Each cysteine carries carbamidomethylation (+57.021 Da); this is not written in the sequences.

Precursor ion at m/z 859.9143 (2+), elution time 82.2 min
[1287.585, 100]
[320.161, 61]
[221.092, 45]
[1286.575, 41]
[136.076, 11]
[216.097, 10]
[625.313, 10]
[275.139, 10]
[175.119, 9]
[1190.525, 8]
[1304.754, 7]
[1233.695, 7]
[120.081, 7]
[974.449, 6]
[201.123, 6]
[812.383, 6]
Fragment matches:
ion	m/z
y(1)	175.119
y(5)	625.313
y(8)	974.449
y(11)	1286.575
b(2)	221.092
b(3)	320.161
int. SQ	216.097
immonium F	120.081
immonium Y	136.076
Possible sequences:
1. YGVLPSQYADFATMR | fairly confident, 90%
Calculated monoisotopic mass: 1717.8134 Da
Bond coverage: 6 of 14
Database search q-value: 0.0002

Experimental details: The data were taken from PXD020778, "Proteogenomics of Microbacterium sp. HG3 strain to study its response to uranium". The material is from Microbacterium sp. The sample: strain: HG3. Protease: trypsin. These spectra were measured on Q Exactive HF.